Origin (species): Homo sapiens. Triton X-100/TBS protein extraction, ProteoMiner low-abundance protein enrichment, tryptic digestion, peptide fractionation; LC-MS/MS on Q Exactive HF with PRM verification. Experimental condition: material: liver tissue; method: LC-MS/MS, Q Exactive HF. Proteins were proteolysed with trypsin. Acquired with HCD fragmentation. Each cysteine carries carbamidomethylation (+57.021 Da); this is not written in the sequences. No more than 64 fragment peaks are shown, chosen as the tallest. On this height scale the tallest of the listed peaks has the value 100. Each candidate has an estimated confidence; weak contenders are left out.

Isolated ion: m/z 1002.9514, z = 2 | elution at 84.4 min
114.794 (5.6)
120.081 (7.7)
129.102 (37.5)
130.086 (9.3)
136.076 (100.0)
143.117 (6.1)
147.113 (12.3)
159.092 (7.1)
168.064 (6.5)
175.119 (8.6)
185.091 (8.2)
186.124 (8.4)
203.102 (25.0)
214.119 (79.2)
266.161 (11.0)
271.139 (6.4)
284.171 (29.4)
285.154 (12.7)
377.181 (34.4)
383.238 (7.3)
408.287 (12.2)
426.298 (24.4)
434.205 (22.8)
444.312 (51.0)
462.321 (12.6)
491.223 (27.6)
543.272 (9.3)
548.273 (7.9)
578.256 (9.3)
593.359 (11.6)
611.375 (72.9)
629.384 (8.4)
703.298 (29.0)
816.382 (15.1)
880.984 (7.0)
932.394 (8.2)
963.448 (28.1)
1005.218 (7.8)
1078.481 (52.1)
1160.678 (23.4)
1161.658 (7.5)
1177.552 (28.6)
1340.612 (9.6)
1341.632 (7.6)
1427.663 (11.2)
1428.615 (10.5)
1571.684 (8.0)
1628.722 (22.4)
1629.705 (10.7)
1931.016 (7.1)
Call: [Carbamyl]-GLYGGSSYVDFLCCVHK
Probability: 99%
PTMs: carbamylation on the N-terminus | Mass error: +0.6 ppm | Cleavages seen: 15 of 16 | From protein: Protein transport protein Sec24D (SEC24D, O94855) | Position in protein: 1009-1025 | Residues the ladder does not order: G1-L2
Explained peaks:
147.113  y1
284.171  y2
383.238  y3
543.272  y4
703.298  y5
816.382  y6
963.448  y7
1078.481  y8
1177.552  y9
1340.612  y10
1427.663  y11
1571.684  y13
1628.722  y14
214.119  b2
377.181  b3
434.205  b4
491.223  b5
578.256  b6
129.102  y1-H2O
130.086  y1-NH3
266.161  y2-H2O
186.124  a2
120.081  imm. F
136.076  imm. Y